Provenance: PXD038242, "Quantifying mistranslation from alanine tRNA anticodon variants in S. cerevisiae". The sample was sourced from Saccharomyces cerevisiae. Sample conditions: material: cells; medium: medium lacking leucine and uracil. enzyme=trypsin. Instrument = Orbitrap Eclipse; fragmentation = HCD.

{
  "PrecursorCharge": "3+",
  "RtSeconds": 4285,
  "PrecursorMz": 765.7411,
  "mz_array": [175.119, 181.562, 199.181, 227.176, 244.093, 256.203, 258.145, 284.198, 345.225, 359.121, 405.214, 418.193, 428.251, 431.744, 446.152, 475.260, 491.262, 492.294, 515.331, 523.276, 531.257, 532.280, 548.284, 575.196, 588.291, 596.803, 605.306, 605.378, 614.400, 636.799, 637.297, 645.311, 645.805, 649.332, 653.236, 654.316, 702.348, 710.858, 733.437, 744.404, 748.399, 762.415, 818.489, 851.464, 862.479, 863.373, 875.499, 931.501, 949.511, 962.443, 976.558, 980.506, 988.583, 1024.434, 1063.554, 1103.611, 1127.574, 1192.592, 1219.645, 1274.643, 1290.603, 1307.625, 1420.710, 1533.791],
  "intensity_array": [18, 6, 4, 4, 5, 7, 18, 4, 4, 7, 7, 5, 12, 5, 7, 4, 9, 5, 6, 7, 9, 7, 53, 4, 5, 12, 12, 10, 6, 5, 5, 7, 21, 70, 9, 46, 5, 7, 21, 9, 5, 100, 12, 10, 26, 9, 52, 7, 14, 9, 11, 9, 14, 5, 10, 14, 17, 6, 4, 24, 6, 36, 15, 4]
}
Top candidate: K[Acetyl]LAHLQESNEDLLLTPFER 98%
Mods: acetylation on K1
Monoisotopic mass: 2294.1907 Da
Mass error: +4.7 ppm
Share of listed intensity explained: 75%
Bond coverage: 14 of 18
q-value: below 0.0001
Measured neutral mass: 2294.201 Da
Order not fixed by the main ion series: K1-L2, A3-H4, P16-E18
Peaks accounted for:
- 175.119: y1+
- 199.181: int LL-CO
- 227.176: int LL
- 244.093: int NE
- 256.203: a2+
- 284.198: b2+
- 359.121: int NED
- 431.744: b7++
- 446.152: int SNED
- 475.260: b8++
- 492.294: b4+
- 523.276: b9-H2O++
- 531.257: y4-NH3+
- 532.280: b9++
- 548.284: y4+
- 588.291: b10-NH3++
- 596.803: b10++
- 605.378: b5+
- 645.311: b11-H2O++
- 645.805: b11-NH3++
- 649.332: y5+
- 654.316: b11++
- 702.348: b12-NH3++
- 710.858: b12++
- 733.437: b6+
- 744.404: y6-H2O+
- 762.415: y6+
- 862.479: b7+
- 875.499: y7+
- 931.501: b8-H2O+
- 949.511: b8+
- 988.583: y8+
- 1063.554: b9+
- 1103.611: y9+
- 1192.592: b10+
- 1290.603: b11-NH3+
- 1307.625: b11+
- 1420.710: b12+
- 1533.791: b13+